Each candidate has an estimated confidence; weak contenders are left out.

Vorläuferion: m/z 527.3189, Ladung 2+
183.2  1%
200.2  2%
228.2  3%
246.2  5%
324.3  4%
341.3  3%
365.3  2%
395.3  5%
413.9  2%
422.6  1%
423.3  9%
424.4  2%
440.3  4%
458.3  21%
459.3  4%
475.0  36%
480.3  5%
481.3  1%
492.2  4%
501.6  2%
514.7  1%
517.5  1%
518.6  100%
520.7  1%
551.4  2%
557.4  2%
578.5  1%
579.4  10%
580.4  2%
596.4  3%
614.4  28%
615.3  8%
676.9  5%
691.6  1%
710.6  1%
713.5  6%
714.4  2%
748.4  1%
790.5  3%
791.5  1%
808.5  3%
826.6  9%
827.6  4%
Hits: {"QVLVGVPDVK": "99%"}
Modifications: none
Elemental formula: C48H84N12O14
Monoisotopic mass: 1052.6230 Da
Explained intensity: 74%
Bonds covered: 6 of 9
Protein: ATP-dependent zinc metalloprotease FtsH (ftsH, A0AAC9QTL7)
Protein's organism: Eubacterium limosum
Assigned peaks: 518.6 prec-H2O²⁺, 614.4 y6, 458.3 y4, 579.4 b6-NH3, 423.3 b4-NH3, 826.6 y8, 615.3 y6 isotope, 713.5 y7, 480.3 b5-NH3, 246.2 y2, 459.3 y4 isotope, 324.3 b3-NH3, 827.6 y8 isotope, 228.2 b2, 341.3 b3, 790.5 b8-H2O, 557.4 y5, 580.4 b6-NH3 isotope, 714.4 y7 isotope, 424.4 b4-NH3 isotope, 481.3 b5-NH3 isotope

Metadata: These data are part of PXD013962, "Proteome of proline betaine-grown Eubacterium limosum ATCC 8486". The sample was sourced from Eubacterium limosum. Digested with trypsin. MS/MS acquired on Orbitrap Fusion. Fragment m/z values are accurate only to about 0.5.